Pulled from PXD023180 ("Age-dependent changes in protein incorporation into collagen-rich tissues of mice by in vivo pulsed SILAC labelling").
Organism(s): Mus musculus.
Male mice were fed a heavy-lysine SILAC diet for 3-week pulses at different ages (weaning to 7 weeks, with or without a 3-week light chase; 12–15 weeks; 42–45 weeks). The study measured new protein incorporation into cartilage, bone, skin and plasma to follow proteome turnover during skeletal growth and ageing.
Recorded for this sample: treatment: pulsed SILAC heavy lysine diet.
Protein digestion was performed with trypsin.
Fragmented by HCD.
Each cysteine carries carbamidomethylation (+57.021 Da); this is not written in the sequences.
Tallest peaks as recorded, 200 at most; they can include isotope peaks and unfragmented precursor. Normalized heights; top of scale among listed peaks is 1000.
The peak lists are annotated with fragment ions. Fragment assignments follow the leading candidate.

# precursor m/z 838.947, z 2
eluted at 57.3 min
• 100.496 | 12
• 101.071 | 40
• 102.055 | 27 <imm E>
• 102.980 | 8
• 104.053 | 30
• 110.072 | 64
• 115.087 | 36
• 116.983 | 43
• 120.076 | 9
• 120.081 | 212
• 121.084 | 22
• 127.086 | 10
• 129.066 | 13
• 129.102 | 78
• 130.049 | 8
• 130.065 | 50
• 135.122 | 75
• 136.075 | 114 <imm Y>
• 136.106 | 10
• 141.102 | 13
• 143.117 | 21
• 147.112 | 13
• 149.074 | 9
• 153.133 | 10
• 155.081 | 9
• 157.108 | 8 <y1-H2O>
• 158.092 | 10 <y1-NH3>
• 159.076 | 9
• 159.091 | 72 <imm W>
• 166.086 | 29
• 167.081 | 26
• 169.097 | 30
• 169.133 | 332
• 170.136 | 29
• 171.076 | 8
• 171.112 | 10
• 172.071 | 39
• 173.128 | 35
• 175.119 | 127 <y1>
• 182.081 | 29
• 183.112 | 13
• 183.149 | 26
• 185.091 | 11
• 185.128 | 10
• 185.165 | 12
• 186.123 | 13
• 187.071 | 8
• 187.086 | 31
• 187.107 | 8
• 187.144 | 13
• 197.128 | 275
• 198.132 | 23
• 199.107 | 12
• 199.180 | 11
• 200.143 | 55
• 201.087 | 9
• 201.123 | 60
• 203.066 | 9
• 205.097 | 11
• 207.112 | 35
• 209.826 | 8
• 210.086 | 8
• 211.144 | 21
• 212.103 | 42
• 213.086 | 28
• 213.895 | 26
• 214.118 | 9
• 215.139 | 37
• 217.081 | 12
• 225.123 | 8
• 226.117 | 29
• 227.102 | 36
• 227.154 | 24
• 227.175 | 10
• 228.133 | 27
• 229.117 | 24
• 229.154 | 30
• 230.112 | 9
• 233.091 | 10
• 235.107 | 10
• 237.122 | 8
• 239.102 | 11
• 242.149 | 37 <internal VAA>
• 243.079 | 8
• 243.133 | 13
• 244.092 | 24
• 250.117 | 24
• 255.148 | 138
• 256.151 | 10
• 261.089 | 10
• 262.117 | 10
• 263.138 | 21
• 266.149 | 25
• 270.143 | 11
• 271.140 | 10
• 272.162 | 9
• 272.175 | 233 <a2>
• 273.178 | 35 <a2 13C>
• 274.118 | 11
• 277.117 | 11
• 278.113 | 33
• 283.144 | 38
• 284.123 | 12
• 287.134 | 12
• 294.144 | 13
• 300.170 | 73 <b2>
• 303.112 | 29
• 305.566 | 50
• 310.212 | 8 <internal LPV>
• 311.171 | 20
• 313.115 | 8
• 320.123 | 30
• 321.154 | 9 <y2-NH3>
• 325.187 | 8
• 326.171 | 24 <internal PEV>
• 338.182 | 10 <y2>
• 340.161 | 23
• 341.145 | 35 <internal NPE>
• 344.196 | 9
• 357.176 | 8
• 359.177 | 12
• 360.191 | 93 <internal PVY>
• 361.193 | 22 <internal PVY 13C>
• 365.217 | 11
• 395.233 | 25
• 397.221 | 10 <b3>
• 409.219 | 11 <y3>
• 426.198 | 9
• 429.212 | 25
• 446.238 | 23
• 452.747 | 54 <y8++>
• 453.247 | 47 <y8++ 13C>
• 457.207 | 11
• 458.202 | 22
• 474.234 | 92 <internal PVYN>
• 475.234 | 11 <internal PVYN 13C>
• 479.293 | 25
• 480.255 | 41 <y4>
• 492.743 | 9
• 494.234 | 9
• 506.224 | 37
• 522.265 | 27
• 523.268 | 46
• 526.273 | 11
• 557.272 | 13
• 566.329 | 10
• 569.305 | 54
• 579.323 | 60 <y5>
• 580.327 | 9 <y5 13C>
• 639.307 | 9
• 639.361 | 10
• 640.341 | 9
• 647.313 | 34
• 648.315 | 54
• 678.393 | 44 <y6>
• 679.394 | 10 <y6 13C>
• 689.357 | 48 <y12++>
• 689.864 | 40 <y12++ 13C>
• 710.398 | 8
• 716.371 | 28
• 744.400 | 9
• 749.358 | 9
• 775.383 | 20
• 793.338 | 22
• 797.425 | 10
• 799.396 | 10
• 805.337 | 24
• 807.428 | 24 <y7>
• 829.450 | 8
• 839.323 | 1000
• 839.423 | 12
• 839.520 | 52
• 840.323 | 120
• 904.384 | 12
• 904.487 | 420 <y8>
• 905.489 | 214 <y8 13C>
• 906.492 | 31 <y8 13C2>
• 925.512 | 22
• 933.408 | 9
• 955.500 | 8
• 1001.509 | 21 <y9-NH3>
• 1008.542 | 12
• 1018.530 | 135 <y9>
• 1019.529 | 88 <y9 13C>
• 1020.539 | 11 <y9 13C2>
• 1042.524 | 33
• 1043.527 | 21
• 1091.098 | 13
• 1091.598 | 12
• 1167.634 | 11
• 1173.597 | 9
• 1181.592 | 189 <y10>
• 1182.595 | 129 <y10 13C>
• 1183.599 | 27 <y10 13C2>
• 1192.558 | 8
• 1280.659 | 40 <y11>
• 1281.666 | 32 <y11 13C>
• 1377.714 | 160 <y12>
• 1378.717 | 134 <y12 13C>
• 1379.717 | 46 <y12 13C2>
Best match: WLPVYNPEVVAAYR (very high, 99%)
Theoretical neutral mass: 1675.8722 Da | Bond coverage: 12 of 13 | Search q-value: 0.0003 | Stretches of unproven order: W1-L2